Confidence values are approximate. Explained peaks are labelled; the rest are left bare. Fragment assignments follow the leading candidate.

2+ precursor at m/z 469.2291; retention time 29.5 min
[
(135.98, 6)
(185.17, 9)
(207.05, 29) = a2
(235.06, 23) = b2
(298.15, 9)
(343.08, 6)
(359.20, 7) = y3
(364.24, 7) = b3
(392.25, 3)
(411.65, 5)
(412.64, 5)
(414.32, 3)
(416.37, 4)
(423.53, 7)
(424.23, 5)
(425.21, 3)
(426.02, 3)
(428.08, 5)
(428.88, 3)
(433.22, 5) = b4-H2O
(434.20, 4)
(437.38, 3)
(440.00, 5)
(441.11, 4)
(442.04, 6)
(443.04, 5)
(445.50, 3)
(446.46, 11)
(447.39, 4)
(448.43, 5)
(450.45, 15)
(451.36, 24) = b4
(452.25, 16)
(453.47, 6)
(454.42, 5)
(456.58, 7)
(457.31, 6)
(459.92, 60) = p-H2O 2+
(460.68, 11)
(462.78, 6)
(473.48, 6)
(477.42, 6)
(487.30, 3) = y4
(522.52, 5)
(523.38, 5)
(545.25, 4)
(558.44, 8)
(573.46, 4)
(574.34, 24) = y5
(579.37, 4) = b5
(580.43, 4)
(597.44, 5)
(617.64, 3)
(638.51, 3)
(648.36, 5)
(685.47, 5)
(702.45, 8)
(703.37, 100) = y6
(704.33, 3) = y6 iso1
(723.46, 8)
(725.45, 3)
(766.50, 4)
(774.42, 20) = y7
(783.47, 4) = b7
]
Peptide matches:
  YAESQGFK(+8), high
Precursor error: +0.4 ppm
Intensity explained: 52%
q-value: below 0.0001
Protein: Peptide chain release factor 1 (prfA, A6QIW2)
Protein positions: 137-144

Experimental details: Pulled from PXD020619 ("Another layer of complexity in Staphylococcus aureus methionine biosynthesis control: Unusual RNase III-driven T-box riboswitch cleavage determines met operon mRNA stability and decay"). The origin of the sample is Staphylococcus aureus subsp. aureus str. Newman. The protein sample was treated with trypsin for digestion. Fragmentation type: CID. Fragment tolerance: 0.5 m/z.